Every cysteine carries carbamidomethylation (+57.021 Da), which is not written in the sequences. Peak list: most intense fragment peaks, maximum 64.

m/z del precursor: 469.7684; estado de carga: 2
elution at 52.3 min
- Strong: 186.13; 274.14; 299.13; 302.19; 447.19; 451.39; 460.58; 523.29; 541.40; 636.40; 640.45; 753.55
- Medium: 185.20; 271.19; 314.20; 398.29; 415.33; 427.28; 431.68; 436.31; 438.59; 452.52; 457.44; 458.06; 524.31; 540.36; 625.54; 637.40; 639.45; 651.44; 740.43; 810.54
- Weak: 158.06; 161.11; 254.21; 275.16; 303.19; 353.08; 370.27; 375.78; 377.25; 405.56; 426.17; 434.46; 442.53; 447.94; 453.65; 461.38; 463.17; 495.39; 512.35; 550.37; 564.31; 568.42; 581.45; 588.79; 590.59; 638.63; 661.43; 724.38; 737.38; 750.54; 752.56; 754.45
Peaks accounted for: 158.06 a2, 185.20 y1, 186.13 b2, 314.20 b3, 427.28 b4, 460.58 precursor-H2O(2+), 495.39 y4-NH3, 523.29 b5-NH3, 524.31 b5-NH3+i, 540.36 b5, 625.54 y5, 737.38 b7-NH3, 753.55 y6, 810.54 y7
Interpretation: QGQLIDVR[Label:13C(6)15N(4)], 99%
PTMs: a heavy SILAC label on R8
Chemical formula: C33[13C]6H69N9[15N]4O13
Precursor mass error: +0.2 ppm
Cleavages seen: 6 of 7
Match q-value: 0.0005
From protein: Uncharacterized protein (NWMN_0027, A0A0H3K610)
Precursor neutral mass: 937.522 Da

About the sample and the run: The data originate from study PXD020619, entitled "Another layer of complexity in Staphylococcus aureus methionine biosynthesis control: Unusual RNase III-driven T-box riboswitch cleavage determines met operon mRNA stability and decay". Source species: Staphylococcus aureus subsp. aureus str. Newman. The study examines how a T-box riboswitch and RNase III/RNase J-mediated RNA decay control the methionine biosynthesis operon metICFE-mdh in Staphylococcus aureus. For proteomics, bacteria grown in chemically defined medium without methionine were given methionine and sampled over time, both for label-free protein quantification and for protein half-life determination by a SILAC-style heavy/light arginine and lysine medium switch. The protein sample was treated with trypsin for digestion. The technique used to fragment the peptides was CID. Fragment m/z values are accurate only to about 0.5.